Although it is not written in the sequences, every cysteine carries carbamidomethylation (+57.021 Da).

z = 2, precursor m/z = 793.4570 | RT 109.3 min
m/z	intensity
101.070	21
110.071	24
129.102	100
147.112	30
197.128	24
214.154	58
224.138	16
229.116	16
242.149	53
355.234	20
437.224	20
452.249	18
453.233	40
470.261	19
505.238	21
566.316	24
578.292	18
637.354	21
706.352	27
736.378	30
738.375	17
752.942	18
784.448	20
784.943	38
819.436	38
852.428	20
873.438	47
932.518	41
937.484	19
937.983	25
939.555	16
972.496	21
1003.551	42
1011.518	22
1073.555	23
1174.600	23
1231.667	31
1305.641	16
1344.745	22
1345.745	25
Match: QLIDLALLQNGM(+15.99)LK (strong)
Mass error: +5.4 ppm; Backbone bonds with an ion: 9 of 13; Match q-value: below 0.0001; Precursor neutral mass: 1584.899 Da; Stretches of unproven order: Q1-L2, N10-L13
Explained peaks: {"a1": 101.070, "y1-H2O": 129.102, "y1": 147.112, "a2": 214.154, "b2-H2O": 224.138, "internal ID": 229.116, "b2": 242.149, "b3": 355.234, "b4-H2O": 452.249, "b4-NH3": 453.233, "b4": 470.261, "b5-NH3": 566.316, "y5": 578.292, "b6-NH3": 637.354, "y6": 706.352, "parent-H2O++": 784.448, "parent-NH3++": 784.943, "y7": 819.436, "y8": 932.518, "y9-CH4SO": 939.555, "y9": 1003.551, "y11": 1231.667, "y12": 1344.745, "y12 13C": 1345.745}

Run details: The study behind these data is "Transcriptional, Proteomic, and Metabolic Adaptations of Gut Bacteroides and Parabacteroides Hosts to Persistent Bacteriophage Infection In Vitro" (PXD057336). The proteins were cleaved with trypsin. Acquired on Orbitrap Exploris 480 with HCD.